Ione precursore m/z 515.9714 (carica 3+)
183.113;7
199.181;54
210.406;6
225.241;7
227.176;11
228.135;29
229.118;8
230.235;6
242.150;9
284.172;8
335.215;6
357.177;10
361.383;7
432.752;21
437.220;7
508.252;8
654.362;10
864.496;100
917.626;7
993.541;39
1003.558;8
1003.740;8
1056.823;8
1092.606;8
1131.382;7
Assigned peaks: y2 +HK 284.172, y6 654.362, y8 +PL 864.496, y8²⁺ 432.752, y9 +E 993.541, y10 +V 1092.606, b2 +LL 227.176, a2 199.181, int GAV 228.135, int VE 229.118, int LGA 242.150
Top candidate: LLGAVVEPLADIAHK
How sure: 90%
Close rivals: none close
Modifications: none
Precursor error: -0.2 ppm
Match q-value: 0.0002
From protein: Acetyl-CoA carboxylase (ACC1, Q00955)
Taxon: Saccharomyces cerevisiae
Neutral mass: 1544.892 Da
Residues the ladder does not order: G3-V5, P8-L9, A10-A13, H14-K15

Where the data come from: The sample material stems from Saccharomyces cerevisiae. Conditions of this sample: material: affinity pull-down eluate. Enzyme: trypsin. What were the spectra measured on? Orbitrap Fusion Lumos. The software merged each recognised isotope cluster into one peak at charge 1.